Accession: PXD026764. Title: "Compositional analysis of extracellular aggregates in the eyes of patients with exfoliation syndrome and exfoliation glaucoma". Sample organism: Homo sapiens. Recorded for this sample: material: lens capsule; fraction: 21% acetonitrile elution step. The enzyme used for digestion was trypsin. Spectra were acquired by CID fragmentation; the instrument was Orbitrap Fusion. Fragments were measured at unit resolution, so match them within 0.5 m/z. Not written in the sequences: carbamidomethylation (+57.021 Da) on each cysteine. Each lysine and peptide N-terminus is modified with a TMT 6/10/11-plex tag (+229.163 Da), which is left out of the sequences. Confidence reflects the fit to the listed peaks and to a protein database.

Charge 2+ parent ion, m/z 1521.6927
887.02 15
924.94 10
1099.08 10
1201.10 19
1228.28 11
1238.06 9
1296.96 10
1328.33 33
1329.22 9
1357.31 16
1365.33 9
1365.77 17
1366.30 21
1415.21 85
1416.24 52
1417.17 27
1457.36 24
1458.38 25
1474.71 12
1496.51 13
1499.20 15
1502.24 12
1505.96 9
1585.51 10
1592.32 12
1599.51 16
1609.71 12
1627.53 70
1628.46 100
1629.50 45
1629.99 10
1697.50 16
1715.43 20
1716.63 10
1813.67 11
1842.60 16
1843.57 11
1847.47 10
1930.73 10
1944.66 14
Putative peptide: NSVDELNNNVEAVSQTSSSSFQYMY, 0.70
Measured neutral mass: 3041.371 Da
Peak labels:
- 924.94: y7
- 1099.08: y9
- 1328.33: b10 or y11
- 1415.21: y12
- 1416.24: y12 13C
- 1457.36: b11
- 1458.38: b11 13C
- 1585.51: y14
- 1599.51: a13
- 1627.53: b13
- 1697.50: b14-NH3
- 1842.60: b15
- 1843.57: b15 13C